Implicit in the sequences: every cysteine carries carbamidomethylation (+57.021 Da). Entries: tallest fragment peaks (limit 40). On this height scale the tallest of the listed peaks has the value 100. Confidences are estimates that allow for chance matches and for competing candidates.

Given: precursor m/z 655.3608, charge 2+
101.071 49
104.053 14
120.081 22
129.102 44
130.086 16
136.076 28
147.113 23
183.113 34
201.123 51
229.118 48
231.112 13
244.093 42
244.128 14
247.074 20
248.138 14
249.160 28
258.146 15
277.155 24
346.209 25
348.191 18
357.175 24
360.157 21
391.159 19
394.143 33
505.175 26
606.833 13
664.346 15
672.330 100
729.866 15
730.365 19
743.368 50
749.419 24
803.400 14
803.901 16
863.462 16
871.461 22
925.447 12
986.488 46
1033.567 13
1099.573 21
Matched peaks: 147.113 [y1], 749.419 [y7], 863.462 [y8], 1033.567 [y10], 277.155 [b2], 348.191 [b3], 129.102 [y1-H2O], 130.086 [y1-NH3], 249.160 [a2], 258.146 [int(GIS)], 120.081 [immonium F], 136.076 [immonium Y]
ID: LYAVNPFTGISK
Match probability: 90%
Other contenders: none
Modified residues: none; Calculated monoisotopic mass: 1308.7078 Da; Explained intensity: 26%; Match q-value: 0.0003
Likely also present: LDQFMDLIDKAPNDAQK (3+, m/z 654.66): 229.118 [b2], 346.209 [y3], 357.175 [b3], 672.330 [y6], 743.368 [y7], 871.461 [y8], 986.488 [y9], 1099.573 [y10]

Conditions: Sampled organism(s): Segatella baroniae B14. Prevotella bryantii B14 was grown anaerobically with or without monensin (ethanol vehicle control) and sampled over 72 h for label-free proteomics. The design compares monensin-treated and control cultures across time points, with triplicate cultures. Sample details: strain: B14; material: cells; medium: M2-B. The digest was prepared with trypsin. MS instrument: Q Exactive HF | fragmentation: HCD.